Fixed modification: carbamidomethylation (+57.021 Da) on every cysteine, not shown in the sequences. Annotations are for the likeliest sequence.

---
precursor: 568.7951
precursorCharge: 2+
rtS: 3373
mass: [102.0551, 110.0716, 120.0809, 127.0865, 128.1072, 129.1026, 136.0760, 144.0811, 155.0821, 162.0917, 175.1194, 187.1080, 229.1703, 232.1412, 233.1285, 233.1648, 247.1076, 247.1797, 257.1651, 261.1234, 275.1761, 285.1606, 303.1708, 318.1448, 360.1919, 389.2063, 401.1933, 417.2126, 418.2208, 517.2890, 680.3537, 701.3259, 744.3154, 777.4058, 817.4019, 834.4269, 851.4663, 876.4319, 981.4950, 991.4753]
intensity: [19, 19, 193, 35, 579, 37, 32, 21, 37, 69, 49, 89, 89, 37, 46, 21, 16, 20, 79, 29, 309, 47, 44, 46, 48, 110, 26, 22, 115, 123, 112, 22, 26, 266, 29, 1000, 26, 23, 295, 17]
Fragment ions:
175.12: y_1
232.14: y_2
418.22: y_3
517.29: y_4
680.35: y_5
777.41: y_6
389.21: y_6 2+
834.43: y_7
981.50: y_8
303.17: b_2
360.19: b_3
401.19: y_3-NH3
817.40: y_7-NH3
285.16: b_2-H2O
128.11: a_1
275.18: a_2
127.09: internal-GP-CO
155.08: internal-GP
233.13: internal-PY-CO
261.12: internal-PY
318.14: internal-GPY
417.21: internal-GPYV
120.08: imm(F)
136.08: imm(Y)
Candidate: [Acetyl]-LFGPYVWGR - 99%
Mods: acetylation on the N-terminus; Elemental formula: C57H77N13O12; Monoisotopic mass: 1135.5815 Da; Error: -5.1 ppm; Protein match: Aminopeptidase B (RNPEP, Q9H4A4); Observed mass: 1135.576 Da; Residues the ladder does not order: none

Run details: In terms of species, the sample is from Homo sapiens. Proteins were cut into peptides with trypsin. Fragmentation type: HCD.